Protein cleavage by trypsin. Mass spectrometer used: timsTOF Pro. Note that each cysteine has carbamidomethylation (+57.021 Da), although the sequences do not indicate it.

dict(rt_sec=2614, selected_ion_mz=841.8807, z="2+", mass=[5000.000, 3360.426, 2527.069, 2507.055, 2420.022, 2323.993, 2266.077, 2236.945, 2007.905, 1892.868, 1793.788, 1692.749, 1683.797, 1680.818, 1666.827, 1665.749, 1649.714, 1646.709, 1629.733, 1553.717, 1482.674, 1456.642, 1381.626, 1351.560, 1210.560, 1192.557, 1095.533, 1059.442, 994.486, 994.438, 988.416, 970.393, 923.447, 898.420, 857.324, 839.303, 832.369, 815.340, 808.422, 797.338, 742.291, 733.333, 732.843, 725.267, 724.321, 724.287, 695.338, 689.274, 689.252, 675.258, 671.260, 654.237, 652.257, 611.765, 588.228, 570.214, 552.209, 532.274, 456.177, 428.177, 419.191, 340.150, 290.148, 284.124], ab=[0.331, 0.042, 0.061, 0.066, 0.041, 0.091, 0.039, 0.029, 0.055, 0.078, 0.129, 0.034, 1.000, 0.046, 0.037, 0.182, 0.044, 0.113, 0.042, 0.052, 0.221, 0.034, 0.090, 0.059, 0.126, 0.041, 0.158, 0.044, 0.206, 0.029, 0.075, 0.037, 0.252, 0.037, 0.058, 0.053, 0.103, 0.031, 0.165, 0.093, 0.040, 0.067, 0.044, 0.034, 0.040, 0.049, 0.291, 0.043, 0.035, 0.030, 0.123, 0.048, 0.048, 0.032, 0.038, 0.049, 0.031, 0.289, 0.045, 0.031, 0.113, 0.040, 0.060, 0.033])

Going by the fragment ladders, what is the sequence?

The precursor at m/z 841.8807, charge 2+, has a neutral mass of 1681.747 Da.

y ions in order from the C-terminus, measured from water plus a proton (19.018):
y2 290.148: +271.130 = a gap that could be D + R
y3 419.191: +129.043 = E
y4 532.274: +113.083 = L/I
y5 695.338: +163.064 = Y
y6 808.422: +113.084 = L/I
y7 923.447: +115.025 = D
y8 994.486: +71.039 = A
y9 1095.533: +101.047 = T
y10 1210.560: +115.027 = D
y12 1381.626: +171.066 = a gap that could be G + N
y13 1482.674: +101.048 = T
y14 1553.717: +71.043 = A
The gap from the last y ion to the whole peptide (MH+) is 129.04, which corresponds to E

b series, reading in from the N-terminus, initial value a proton (1.007):
b? 588.228: +587.221 = a gap (residues unknown)
b? 689.274: +101.046 = T
b? 988.416: +299.142 = a gap (residues unknown)

These steps get as far as EAT[171.066 Da]DTADLYLE[271.130 Da], leaving the gaps open. I and L are not distinguished.

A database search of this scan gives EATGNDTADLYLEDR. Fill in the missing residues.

- GN: calculated 171.064, observed 171.066
- DR: calculated 271.128, observed 271.130
The whole peptide comes to 1681.743 Da, against 1681.747 measured.

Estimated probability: 99%
Matched peaks:
m/z 695.338: y5
m/z 532.274: y4
m/z 923.447: y7
m/z 1482.674: y13
m/z 994.486: y8
m/z 808.422: y6
m/z 1095.533: y9
m/z 1210.560: y10
m/z 671.260: b7-18
m/z 419.191: y3
m/z 1381.626: y12
m/z 988.416: b10
m/z 733.333: y13-17^2+
m/z 290.148: y2
m/z 857.324: b9-18
m/z 1553.717: y14
m/z 570.214: b6-18
m/z 456.177: b5-17
m/z 689.274: b7
m/z 1192.557: y10-18
m/z 588.228: b6
m/z 284.124: b3-18